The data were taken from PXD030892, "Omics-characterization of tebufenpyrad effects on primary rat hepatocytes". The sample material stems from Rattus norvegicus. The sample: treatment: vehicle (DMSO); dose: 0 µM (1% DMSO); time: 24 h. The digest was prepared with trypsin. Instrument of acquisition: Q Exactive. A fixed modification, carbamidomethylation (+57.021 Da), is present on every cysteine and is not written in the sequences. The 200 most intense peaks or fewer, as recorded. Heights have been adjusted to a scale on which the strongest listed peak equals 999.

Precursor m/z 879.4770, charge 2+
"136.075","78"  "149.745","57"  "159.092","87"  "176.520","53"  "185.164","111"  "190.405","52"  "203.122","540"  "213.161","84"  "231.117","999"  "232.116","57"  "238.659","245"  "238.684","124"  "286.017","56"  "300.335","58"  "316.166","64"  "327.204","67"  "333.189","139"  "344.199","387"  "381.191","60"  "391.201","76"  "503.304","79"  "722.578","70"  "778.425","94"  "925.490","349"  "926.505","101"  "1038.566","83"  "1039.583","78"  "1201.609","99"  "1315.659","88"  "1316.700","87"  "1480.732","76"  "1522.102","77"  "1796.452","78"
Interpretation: MVLVNYIFFQGLWK
Probability correct: 0.99
Elemental formula: C88H128N18O18S; Precursor mass error: +1.1 ppm; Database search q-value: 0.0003; From protein: Serpin family A member 4 (Serpina4, A0ABK0LIE8); Taxon: Rattus norvegicus; Residues whose order the peaks leave open: M1-V2, N5-Y6, F9-Q10, G11-L12, W13-K14
Fragment ions: Y immonium (136.075), W immonium (159.092), VL-CO internal (185.164), a2 (203.122), VL internal (213.161), b2 (231.117), y2-NH3 (316.166), LVN internal (327.204), y2 (333.189), b3 (344.199), y4 (503.304), y6 (778.425), y7 (925.490), y8 (1038.566), y10 (1315.659)